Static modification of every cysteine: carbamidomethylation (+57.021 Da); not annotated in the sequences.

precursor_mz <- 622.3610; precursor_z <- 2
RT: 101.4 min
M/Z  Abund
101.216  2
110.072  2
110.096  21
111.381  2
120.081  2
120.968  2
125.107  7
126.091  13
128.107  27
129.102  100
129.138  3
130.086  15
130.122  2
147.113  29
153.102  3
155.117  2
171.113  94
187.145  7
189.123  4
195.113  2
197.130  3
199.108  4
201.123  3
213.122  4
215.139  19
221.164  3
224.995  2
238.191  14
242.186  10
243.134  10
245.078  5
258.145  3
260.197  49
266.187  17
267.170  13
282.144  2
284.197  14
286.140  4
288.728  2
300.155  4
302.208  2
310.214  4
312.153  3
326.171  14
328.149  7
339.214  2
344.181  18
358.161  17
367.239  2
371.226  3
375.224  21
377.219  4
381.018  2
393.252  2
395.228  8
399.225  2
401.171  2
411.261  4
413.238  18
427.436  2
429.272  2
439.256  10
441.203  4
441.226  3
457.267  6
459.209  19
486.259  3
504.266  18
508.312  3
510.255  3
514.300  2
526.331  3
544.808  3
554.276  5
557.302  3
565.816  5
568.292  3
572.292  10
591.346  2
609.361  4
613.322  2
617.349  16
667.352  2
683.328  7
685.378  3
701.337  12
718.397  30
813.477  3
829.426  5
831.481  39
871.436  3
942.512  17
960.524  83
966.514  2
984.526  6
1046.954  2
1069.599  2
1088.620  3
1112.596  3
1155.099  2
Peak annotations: 128.107 a1 | 129.102 y1-H2O | 130.086 y1-NH3 | 147.113 y1 | 187.145 internal-LT-CO | 197.130 internal-LT-H2O | 215.139 internal-LT | 242.186 y2-H2O | 243.134 internal-EL | 245.078 internal-ED | 258.145 internal-KE | 260.197 y2 | 266.187 b2-H2O | 267.170 b2-NH3 | 284.197 b2 | 326.171 internal-ELT-H2O | 344.181 internal-ELT | 358.161 internal-LED | 371.226 internal-KEL | 375.224 y3 | 395.228 b3-H2O | 413.238 b3 | 457.267 internal-ELTL | 459.209 internal-TLED | 486.259 y4-H2O | 504.266 y4 | 508.312 b4-H2O | 544.808 y9++ | 609.361 b5-H2O | 617.349 y5 | 718.397 y6 | 813.477 y7-H2O | 831.481 y7 | 942.512 y8-H2O | 960.524 y8 | 966.514 b8-H2O | 984.526 b8 | 1088.620 y9
Possible peptides:
1) [+42.0106]-LKELTLEDLK, probability 99%
Molecular formula: C56H98N12O19; Intensity explained: 67%; Protein match: Monocyte differentiation antigen CD14 (CD14, P08571); Protein positions: 118-127; Order not fixed by the main ion series: none

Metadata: The origin of the sample is Homo sapiens. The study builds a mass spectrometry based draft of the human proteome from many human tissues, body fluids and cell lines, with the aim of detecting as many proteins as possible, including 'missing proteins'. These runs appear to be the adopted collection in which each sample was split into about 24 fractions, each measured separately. The proteins were cleaved with trypsin. MS2 fragmentation method: HCD.